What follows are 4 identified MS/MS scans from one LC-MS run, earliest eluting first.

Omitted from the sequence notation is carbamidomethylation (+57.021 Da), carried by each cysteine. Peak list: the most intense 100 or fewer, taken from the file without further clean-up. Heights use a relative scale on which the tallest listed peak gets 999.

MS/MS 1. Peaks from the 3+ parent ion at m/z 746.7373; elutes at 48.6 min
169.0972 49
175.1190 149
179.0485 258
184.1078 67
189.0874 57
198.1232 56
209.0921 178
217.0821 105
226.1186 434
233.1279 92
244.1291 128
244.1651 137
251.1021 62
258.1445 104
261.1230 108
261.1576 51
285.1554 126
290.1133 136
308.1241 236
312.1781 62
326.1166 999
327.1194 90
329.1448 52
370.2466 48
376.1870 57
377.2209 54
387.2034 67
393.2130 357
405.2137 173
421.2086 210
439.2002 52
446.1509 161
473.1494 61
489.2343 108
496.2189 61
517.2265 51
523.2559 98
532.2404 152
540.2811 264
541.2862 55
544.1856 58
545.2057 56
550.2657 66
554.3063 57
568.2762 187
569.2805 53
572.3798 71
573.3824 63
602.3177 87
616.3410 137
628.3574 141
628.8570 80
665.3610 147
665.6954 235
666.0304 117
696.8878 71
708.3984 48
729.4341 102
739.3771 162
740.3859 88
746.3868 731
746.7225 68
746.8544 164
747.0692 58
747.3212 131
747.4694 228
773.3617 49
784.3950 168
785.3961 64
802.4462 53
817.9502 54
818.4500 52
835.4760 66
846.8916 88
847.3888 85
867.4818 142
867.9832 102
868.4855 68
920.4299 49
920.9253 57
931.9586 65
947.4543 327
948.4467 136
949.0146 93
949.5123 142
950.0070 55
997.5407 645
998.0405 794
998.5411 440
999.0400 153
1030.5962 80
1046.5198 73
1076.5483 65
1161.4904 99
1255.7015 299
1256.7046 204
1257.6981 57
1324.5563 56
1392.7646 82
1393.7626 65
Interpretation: DKPYVEIHPQSTILGVGIDR via the M+1 peak
Chance of being right: 0.99
Calculated monoisotopic mass: 2236.1852 Da
Taxon: Psylliodes chrysocephalus
Observed mass: 2237.190 Da (M+1 peak)
Peak assignments: y1 = 175.12 | b2-H2O = 226.12 | b2 = 244.13 | internal PYVE = 489.23 | b9^2+ = 540.28 | internal PYVEI = 602.32 | y6 = 616.34 | y12^2+ = 628.36 | y12^2+ isotope = 628.86 | y18^3+ = 665.36 | y18^3+ isotope = 665.70 | y18^3+ 2nd isotope = 666.03 | y13^2+ = 696.89 | y7 = 729.43 | internal PYVEIH = 739.38 | internal PYVEIH isotope = 740.39 | y15^2+ = 817.95 | y15^2+ isotope = 818.45 | y16^2+ = 867.48 | y16^2+ isotope = 867.98 | y16^2+ 2nd isotope = 868.49 | y17^2+ = 949.01 | y17^2+ isotope = 949.51 | y17^2+ 2nd isotope = 950.01 | y18^2+ = 997.54 | y18^2+ isotope = 998.04 | y18^2+ 2nd isotope = 998.54 | y18^2+ 3rd isotope = 999.04 | y10 = 1030.60 | y12 = 1255.70 | y12 isotope = 1256.70 | y12 2nd isotope = 1257.70 | y13 = 1392.76 | y13 isotope = 1393.76

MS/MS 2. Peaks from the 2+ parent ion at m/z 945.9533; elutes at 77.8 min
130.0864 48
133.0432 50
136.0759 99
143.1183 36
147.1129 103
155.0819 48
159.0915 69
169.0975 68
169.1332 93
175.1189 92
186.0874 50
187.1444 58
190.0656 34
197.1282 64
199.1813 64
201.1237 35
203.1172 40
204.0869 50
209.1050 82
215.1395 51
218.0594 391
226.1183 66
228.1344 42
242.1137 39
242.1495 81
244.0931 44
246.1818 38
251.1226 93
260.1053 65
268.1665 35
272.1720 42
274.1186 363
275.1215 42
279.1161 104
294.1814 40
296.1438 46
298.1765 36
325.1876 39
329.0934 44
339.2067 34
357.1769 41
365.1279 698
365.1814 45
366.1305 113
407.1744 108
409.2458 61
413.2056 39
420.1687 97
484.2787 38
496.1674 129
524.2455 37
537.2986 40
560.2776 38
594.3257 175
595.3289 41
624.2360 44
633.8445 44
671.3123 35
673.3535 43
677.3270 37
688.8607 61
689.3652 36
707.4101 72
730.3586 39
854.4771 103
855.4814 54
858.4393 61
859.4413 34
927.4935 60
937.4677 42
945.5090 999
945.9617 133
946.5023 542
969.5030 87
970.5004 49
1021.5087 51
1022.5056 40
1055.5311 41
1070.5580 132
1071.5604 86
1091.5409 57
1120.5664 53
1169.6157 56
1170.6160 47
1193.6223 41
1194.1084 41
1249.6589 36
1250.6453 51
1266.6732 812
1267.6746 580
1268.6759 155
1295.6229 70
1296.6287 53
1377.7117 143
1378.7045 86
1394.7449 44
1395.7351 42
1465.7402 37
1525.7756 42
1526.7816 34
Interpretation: GCFMQPVTDFLGQYVK via the M+1 peak
Chance of being right: 0.99
Calculated monoisotopic mass: 1888.8852 Da
Taxon: Psylliodes chrysocephalus
Observed mass: 1889.892 Da (M+1 peak)
Peak assignments: y1-NH3 = 130.09 | Imm-C(cam) = 133.04 | Imm-Y = 136.08 | y1 = 147.11 | internal PV-CO = 169.13 | internal GQ = 186.09 | a2 = 190.07 | internal PV = 197.13 | internal VT = 201.12 | b2 = 218.06 | internal QP = 226.12 | y2 = 246.18 | internal FM-CO = 251.12 | internal MQ = 260.11 | internal FM = 279.12 | internal PVT = 298.18 | internal QPV = 325.19 | b3 = 365.13 | b3 isotope = 366.13 | internal FMQ = 407.17 | y3 = 409.25 | internal PVTD = 413.21 | b4 = 496.17 | y4 = 537.30 | y5 = 594.33 | y5 isotope = 595.33 | y11^2+ = 633.84 | internal PVTDFL = 673.35 | y12-H2O^2+ = 688.86 | y12-H2O^2+ isotope = 689.37 | y6 = 707.41 | y7 = 854.48 | y7 isotope = 855.48 | y8 = 969.50 | y8 isotope = 970.50 | y9 = 1070.56 | y9 isotope = 1071.56 | y10 = 1169.62 | y10 isotope = 1170.62 | y11-NH3 = 1249.66 | y11 = 1266.67 | y11 isotope = 1267.67 | y11 2nd isotope = 1268.68 | y12-NH3 = 1377.71 | y12-NH3 isotope = 1378.70 | y12 = 1394.74 | y13 = 1525.78 | y13 isotope = 1526.78

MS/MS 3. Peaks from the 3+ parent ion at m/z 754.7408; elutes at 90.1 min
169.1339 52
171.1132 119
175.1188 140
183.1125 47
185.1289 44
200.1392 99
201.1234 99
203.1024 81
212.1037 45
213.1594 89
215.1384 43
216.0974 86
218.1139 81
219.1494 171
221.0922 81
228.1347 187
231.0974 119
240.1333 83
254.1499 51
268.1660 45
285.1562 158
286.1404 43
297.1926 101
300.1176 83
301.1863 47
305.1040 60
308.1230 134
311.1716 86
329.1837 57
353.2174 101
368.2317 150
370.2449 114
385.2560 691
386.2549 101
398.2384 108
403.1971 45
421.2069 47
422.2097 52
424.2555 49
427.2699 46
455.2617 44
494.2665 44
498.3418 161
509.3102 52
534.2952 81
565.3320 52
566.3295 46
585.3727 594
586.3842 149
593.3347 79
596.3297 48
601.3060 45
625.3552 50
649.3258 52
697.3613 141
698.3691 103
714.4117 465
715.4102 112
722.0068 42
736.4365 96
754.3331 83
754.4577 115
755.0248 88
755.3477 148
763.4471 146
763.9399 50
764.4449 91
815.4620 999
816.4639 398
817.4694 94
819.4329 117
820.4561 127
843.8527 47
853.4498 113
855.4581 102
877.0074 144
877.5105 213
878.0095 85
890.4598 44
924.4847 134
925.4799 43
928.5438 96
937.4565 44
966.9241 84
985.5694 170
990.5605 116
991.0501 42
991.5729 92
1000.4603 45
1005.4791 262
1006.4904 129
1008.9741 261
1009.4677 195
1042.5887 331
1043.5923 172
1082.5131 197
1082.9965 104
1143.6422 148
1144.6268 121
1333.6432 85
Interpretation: YGSLLDGLADLTGGITESIPLR via the M+1 peak
Chance of being right: 0.99
Calculated monoisotopic mass: 2260.1951 Da
Taxon: Psylliodes chrysocephalus
Observed mass: 2261.201 Da (M+1 peak)
Peak assignments: internal GL = 171.11 | y1 = 175.12 | internal SL-H2O = 183.11 | internal LA = 185.13 | internal SL = 201.12 | internal TE-CO = 203.10 | internal LT = 215.14 | internal TGG = 216.10 | b2 = 221.09 | internal GGI = 228.13 | internal TE = 231.10 | internal LDG = 286.14 | b3 = 308.12 | internal LTGG = 329.18 | y3-NH3 = 368.23 | y3 = 385.26 | b4-H2O = 403.20 | b4 = 421.21 | y4 = 498.34 | b5 = 534.30 | y5 = 585.37 | b6 = 649.33 | y6 = 714.41 | y6 isotope = 715.41 | y7 = 815.46 | y7 isotope = 816.46 | y7 2nd isotope = 817.47 | b8 = 819.43 | y17-H2O^2+ = 855.46 | b9 = 890.46 | y8 = 928.54 | y9 = 985.57 | b10 = 1005.48 | b10 isotope = 1006.49 | y10 = 1042.59 | y10 isotope = 1043.59 | y11 = 1143.64 | b14 = 1333.64

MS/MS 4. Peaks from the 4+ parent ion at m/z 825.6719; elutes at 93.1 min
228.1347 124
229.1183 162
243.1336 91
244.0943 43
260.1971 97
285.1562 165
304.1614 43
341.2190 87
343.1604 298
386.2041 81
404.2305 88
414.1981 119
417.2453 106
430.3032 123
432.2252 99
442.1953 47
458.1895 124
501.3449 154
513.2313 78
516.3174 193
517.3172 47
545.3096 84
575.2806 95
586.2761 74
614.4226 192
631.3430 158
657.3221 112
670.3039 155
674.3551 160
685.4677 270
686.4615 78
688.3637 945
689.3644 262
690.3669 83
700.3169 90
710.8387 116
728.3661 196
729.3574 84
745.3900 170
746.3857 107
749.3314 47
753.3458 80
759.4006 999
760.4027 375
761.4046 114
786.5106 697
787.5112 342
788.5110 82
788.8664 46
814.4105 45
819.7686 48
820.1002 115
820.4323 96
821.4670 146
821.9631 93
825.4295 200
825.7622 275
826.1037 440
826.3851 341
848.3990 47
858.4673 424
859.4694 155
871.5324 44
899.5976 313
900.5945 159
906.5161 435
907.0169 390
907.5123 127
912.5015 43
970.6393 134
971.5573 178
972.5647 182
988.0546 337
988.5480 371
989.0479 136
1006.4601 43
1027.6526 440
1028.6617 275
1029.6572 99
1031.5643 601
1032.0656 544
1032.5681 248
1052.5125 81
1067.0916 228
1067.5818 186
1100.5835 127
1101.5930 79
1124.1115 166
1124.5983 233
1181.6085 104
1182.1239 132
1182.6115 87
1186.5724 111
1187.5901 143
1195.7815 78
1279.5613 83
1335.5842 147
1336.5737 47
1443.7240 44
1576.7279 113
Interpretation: VANFLEAPTNELDTINLDDLELVAGDVLER via the M+1 peak
Chance of being right: 0.85
Not ruled out: VANFLEAPTNELDTIN[Deamidated]LDDLELVAGDVLER - 0.10
A deamidated peptide is hard to tell from a heavier isotope of the unmodified one.
Calculated monoisotopic mass: 3297.6616 Da
Taxon: Psylliodes chrysocephalus
Observed mass: 3298.658 Da (M+1 peak)
Peak assignments, assuming the first: internal VAG = 228.13 | internal AGD = 244.09 | b3 = 285.16 | y2 = 304.16 | internal INL = 341.22 | internal NLD = 343.16 | a4 = 404.23 | y3 = 417.25 | b4 = 432.23 | internal PTNE = 442.20 | internal NLDD = 458.19 | y4 = 516.32 | a5 = 517.32 | b5 = 545.31 | y5 = 631.34 | b6-NH3 = 657.32 | internal PTNELD = 670.30 | b6 = 674.36 | y6 = 688.36 | y6 isotope = 689.36 | y6 2nd isotope = 690.37 | b7-NH3 = 728.37 | b7 = 745.39 | y7 = 759.40 | y7 isotope = 760.40 | y7 2nd isotope = 761.40 | prec^4+ = 825.43 | y8 = 858.47 | y8 isotope = 859.47 | y9 = 971.56 | y9 isotope = 972.56 | y10 = 1100.58 | y10 isotope = 1101.59 | b11 = 1186.57 | y13 = 1443.72

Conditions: Origin (species): Psylliodes chrysocephalus. The study asks whether the microRNA pathway regulates obligatory summer dormancy (aestivation) in the cabbage stem flea beetle. Female adults fed dsRNA against Dicer-1 and Drosha, or control dsRNA against GFP, were sampled before aestivation (5 days) and during aestivation (15 days), with controls also at 30 days. Whole-body proteomes were compared by label-free quantification. Proteins were subjected to digestion with trypsin. How were the spectra acquired? On Q Exactive, using HCD.